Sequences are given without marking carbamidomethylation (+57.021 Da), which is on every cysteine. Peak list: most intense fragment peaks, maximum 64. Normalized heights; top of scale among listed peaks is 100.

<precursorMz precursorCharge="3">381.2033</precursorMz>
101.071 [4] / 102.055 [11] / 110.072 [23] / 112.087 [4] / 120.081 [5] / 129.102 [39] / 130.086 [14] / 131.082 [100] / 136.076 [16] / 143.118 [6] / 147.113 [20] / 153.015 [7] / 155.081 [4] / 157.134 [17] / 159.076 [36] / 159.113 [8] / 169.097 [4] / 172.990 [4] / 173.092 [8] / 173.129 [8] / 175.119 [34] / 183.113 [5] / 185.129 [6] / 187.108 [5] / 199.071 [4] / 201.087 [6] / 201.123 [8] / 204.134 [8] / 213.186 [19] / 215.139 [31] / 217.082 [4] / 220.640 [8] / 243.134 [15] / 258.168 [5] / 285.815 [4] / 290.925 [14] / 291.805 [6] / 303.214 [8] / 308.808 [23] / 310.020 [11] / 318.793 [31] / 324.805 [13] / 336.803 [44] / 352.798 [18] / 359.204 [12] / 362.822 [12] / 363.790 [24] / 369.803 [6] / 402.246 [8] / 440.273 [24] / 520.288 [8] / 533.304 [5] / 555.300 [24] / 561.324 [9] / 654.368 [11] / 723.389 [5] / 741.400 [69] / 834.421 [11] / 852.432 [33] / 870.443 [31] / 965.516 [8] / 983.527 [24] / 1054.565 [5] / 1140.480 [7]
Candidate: SALESVDHKR
Probability correct: 99%
Mods: none | Formula: C47H80N16O17 | Theoretical neutral mass: 1140.5887 Da | Precursor error: -0.6 ppm | Bond coverage: 9 of 9 | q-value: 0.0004 | Residues the ladder does not order: none
Assignments:
y1 175.119
y2 303.214
y3 440.273
y3 2+ 220.640
y4 555.300
y5 654.368
y6 741.400
y7 870.443
y8 983.527
y9 1054.565
b2 159.076
y6-H2O 723.389
y7-H2O 852.432
y8-H2O 965.516
a2 131.082
int(AL-CO) 157.134
int(SV-CO) 159.113
int(SV-H2O) 169.097
int(AL) 185.129
int(SV) 187.108
int(ES-H2O) 199.071
int(LE-CO) 215.139
int(ES) 217.082
int(LE) 243.134
Imm-E 102.055
Imm-H 110.072
Imm-R-NH3 112.087

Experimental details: Derived from Nicotiana benthamiana. Sample details: material: leaf; extract: streptavidin-enriched biotinylated proteins; treatment: biotin labelling; method: Q Exactive HF, top7; pooled peak list. The digest was prepared with trypsin. Fragment peaks have been charge-reduced to 1+ wherever their charge could be determined.